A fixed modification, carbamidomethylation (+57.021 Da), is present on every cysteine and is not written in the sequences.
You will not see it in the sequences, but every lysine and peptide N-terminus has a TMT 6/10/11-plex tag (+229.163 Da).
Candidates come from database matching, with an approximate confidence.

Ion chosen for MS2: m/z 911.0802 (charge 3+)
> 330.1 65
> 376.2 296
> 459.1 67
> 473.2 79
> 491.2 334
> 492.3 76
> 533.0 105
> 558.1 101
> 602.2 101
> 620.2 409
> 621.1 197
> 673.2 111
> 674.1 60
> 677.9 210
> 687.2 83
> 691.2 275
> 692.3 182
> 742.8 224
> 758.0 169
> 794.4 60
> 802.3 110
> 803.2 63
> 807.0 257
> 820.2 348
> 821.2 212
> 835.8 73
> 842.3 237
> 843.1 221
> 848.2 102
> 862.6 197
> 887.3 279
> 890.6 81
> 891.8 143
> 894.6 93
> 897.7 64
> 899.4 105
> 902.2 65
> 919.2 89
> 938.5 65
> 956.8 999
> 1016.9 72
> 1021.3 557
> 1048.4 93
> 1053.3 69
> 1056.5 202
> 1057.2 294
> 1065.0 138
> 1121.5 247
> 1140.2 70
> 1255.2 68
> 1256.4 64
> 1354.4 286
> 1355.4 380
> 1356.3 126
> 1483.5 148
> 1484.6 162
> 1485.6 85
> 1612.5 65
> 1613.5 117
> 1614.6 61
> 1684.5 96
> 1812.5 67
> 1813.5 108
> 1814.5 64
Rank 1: AGLEDS[+79.9663]EEDVEEAEVEAEDK
Reliability: very high
Alternatives: none in contention
Modified residues: phosphorylation on S6
Molecular formula: C104[13C]8H178N23[15N]2O51P
Calculated mass: 2730.2050 Da
Share of listed intensity explained: 63%
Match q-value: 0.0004
Protein match: Tubulin beta-1 chain (Tubb1, A2AQ07)
Residues: 430-449
Precursor neutral mass: 2730.219 Da
Residues whose order the peaks leave open: A1-E8
Assigned peaks: 376.2: y1+ | 491.2: y2+ | 620.2: y3+ | 691.2: y4+ | 820.2: y5+ | 1048.4: y7+ | 1140.2: b8+ | 1255.2: b9+ | 1354.4: b10+ | 677.9: b10++ | 1483.5: b11+ | 742.8: b11++ | 1612.5: b12+ | 807.0: b12++ | 842.3: b13++ | 1812.5: b14+ | 956.8: b15++ | 1021.3: b16++ | 1056.5: b17++ | 473.2: y2-H2O+ | 602.2: y3-H2O+ | 673.2: y4-H2O+ | 802.3: y5-H2O+ | 758.0: b12-H3PO4++ | 897.7: b14-H2O++ | 330.1: a2+ | 492.3: y2+ iso1 | 621.1: y3+ iso1 | 674.1: y4-H2O+ iso1 | 803.2: y5-H2O+ iso1 | 821.2: y5+ iso1 | 1256.4: b9+ iso1 | 1484.6: b11+ iso1

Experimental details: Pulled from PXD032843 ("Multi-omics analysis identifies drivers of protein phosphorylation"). Material from Mus musculus was analysed. Sample conditions: strain: Collaborative Cross strains (mixed in multiplex); material: liver; treatment: fasted 6 hours; extract: Fe-NTA phosphopeptide enrichment; multiplexed samples: male and female mice of 58 Collaborative Cross strains plus pooled reference. For digestion, trypsin was used. Fragmentation technique: CID. The fragment scans are low resolution (about ±0.5 m/z).